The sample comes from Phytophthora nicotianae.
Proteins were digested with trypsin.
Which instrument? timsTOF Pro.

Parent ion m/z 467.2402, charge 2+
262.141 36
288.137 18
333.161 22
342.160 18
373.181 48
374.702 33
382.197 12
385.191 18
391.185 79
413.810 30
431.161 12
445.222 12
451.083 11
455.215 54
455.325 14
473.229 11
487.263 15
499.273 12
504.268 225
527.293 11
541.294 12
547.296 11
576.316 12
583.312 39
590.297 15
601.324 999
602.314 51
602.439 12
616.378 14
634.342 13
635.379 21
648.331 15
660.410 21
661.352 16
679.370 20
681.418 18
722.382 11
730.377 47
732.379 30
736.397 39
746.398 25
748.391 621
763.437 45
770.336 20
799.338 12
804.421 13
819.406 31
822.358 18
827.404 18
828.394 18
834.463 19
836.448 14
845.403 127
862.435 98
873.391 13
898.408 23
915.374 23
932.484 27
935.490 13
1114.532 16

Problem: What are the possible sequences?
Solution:
1) ANFPIEDK, probability 0.99

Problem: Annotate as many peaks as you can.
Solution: 262.14 is y2, 333.16 is b3, 374.70 is y6²⁺, 391.19 is y3, 455.22 is int PIED, 504.27 is y4, 583.31 is y5-H2O, 601.32 is y5, 730.38 is y6-H2O, 748.39 is y6, 770.34 is b7-NH3, 845.40 is y7-NH3, 862.44 is y7

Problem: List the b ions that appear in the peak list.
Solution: b3.

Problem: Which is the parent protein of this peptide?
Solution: Protein phosphatase 2C 64 (AM587_10017491, A0A0W8C8M6), residues 98 to 105 (other genes whose proteins hold it: 3).

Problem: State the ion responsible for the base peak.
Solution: It is y5 at m/z 601.324: the last 5 residues (PIEDK), charge 1+.